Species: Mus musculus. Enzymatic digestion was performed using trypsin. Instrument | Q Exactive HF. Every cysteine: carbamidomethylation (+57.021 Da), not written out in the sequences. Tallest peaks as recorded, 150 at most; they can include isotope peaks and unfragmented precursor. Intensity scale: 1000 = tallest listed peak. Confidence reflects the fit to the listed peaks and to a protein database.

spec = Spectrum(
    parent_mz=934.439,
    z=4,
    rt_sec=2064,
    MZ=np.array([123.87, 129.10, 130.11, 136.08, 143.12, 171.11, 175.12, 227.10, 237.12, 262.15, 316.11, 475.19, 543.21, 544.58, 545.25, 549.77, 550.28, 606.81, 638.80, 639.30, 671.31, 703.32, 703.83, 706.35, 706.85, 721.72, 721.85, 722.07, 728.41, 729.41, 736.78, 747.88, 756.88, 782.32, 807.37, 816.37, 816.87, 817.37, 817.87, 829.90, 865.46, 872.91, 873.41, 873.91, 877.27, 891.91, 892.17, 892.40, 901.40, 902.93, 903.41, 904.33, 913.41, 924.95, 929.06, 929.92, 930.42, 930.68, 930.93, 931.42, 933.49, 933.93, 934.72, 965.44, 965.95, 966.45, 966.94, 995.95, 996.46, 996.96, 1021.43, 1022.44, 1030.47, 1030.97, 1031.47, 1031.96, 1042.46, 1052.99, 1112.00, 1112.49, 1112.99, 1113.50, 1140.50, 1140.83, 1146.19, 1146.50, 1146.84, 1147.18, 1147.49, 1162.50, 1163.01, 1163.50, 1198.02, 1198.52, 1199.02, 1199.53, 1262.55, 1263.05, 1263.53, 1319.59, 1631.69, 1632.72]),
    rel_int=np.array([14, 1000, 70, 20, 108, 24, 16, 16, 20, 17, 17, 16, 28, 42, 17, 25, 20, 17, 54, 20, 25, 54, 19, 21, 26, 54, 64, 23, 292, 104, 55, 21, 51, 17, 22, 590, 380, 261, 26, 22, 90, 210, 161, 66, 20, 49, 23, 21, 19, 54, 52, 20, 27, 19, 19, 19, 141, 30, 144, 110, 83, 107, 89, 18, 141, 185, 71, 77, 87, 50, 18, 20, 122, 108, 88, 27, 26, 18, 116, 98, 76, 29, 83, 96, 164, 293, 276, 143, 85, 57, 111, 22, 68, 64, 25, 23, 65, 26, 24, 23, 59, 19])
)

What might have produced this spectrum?
1. AVKPESNDKEIEATYEADIPEEGCGHHPLQQSR (high, 99%)

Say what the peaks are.
175.12	y1+
262.15	y2+
728.41	y6+
865.46	y7+
638.80	y11++
703.32	y12++
816.37	y14++
544.58	y14+++
872.91	y15++
930.42	y16++
965.95	y17++
1030.47	y18++
1112.00	y19++
1162.50	y20++
1198.02	y21++
1262.55	y22++
965.44	y25+++
1146.19	y30+++
891.91	y31++++
171.11	b2+
549.77	b10++
706.35	b13++
756.88	b14++
902.93	b16++
995.95	b18++
807.37	y14-H2O++
747.88	b14-H2O++
829.90	b15-NH3++
143.12	a2+
929.92	parent-H2O++++
227.10	PE internal
316.11	EAD internal
543.21	PESND internal
136.08	imm Y
639.30	y11++ isotope
703.83	y12++ isotope
706.85	b13++ isotope
729.41	y6+ isotope
816.87	y14++ isotope
817.37	y14++ 2nd isotope
817.87	y14++ 3rd isotope
873.41	y15++ isotope
873.91	y15++ 2nd isotope
930.93	y16++ isotope
931.42	y16++ 2nd isotope
966.45	y17++ isotope
966.94	y17++ 2nd isotope
996.46	b18++ isotope
996.96	b18++ 2nd isotope
1030.97	y18++ isotope
1031.47	y18++ 2nd isotope
1163.01	y20++ isotope
1198.52	y21++ isotope
1199.02	y21++ 2nd isotope
1199.53	y21++ 3rd isotope
1263.05	y22++ isotope